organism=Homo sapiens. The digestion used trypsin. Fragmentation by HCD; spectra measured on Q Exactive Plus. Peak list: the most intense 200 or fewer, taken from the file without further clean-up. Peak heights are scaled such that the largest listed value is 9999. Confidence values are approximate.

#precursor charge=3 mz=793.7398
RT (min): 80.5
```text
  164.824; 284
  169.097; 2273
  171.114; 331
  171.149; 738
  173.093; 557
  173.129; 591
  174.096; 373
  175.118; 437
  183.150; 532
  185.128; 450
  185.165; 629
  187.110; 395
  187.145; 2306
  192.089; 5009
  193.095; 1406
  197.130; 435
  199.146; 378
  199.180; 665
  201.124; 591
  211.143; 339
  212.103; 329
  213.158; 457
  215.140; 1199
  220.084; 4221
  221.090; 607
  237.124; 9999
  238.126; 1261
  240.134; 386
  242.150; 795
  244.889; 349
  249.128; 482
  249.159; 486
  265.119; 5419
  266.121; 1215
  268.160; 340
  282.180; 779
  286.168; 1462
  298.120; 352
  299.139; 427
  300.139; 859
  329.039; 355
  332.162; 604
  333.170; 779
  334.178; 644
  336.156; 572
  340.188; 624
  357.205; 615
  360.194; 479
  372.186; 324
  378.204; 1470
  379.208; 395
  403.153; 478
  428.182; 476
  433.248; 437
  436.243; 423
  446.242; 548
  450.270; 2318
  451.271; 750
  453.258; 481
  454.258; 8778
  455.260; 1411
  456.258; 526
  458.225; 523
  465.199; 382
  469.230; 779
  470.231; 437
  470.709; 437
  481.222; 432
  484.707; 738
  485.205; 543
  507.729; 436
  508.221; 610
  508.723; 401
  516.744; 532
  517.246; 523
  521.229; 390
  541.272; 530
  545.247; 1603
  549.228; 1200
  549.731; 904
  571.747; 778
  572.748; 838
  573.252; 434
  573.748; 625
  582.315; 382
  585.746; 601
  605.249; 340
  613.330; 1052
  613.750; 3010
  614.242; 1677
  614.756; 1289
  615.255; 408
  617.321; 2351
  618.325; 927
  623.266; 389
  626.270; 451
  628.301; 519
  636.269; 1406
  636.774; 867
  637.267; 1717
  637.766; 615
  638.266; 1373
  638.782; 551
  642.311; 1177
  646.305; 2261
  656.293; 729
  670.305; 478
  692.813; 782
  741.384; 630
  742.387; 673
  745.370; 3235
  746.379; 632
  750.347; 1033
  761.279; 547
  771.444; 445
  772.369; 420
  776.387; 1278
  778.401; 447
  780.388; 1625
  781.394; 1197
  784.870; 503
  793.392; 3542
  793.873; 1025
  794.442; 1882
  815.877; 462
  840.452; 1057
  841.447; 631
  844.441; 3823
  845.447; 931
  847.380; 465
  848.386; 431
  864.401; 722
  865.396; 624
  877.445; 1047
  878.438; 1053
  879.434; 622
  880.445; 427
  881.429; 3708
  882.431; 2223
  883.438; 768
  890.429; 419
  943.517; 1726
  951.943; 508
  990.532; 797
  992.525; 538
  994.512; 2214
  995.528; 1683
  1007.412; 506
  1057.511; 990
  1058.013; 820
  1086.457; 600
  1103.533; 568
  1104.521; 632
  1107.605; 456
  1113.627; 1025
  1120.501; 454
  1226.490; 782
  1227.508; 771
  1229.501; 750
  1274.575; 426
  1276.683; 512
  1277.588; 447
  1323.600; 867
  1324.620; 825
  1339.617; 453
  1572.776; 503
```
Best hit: TAYEWVNPAAYGLVVVTSSEGR[Label:13C(6)15N(4)]
Confidence in the match: firm, 99%
PTMs: a heavy SILAC label on R22 | Molecular formula: C101[13C]6H161N23[15N]4O34 | Calculated monoisotopic mass: 2378.1782 Da | Precursor mass error: +8.1 ppm | Explained intensity: 12% | Protein match: E3 ubiquitin-protein ligase HECTD1 (HECTD1, Q9ULT8) | Residues: 1086-1107 | Precursor neutral mass: 2378.198 Da | Residues the ladder does not order: T1-A2, W5-V6, P8-A10, T17-S18, S19-E20
Peak assignments: 173.09 -> b2; 185.13 -> y1; 242.15 -> y2; 336.16 -> b3; 458.23 -> y4; 465.20 -> b4; 628.30 -> y6-H2O; 646.31 -> y6; 745.37 -> y7; 746.38 -> y7+i; 750.35 -> b6; 844.44 -> y8; 845.45 -> y8+i; 864.40 -> b7; 943.52 -> y9; 1103.53 -> b10; 1113.63 -> y11; 1276.68 -> y12; 1323.60 -> b12